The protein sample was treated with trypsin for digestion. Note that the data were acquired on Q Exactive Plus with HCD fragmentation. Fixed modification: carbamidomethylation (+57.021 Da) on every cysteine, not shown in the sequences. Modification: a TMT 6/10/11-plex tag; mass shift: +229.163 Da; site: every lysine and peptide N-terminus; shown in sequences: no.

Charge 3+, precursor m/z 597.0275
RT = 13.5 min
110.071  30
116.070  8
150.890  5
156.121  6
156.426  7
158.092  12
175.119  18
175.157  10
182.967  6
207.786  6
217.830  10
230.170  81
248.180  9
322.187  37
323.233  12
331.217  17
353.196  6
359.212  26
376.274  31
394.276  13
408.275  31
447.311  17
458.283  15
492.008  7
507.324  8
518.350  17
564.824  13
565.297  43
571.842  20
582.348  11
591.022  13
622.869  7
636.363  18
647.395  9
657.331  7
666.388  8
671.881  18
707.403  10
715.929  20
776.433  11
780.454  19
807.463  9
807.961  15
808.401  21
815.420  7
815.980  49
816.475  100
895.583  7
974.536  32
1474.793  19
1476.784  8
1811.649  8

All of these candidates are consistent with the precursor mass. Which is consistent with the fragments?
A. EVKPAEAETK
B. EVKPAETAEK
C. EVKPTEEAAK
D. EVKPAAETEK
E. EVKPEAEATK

C fits best. Matching b and y ions: 8 for A, 8 for B, 16 for C, 8 for D and 8 for E.

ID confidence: 99%
Annotation:
tag ion: 230.170
a1: 331.217
b1: 359.212
y1: 376.274
b3++: 408.275
y2: 447.311
b2: 458.283
b5++: 507.324
y3: 518.350
b6++: 571.842
prec-H2O+++: 591.022
b7++: 636.363
y4: 647.395
y8++: 666.388
b8++: 671.881
b9++: 707.403
y9++: 715.929
y5: 776.433
y7: 974.536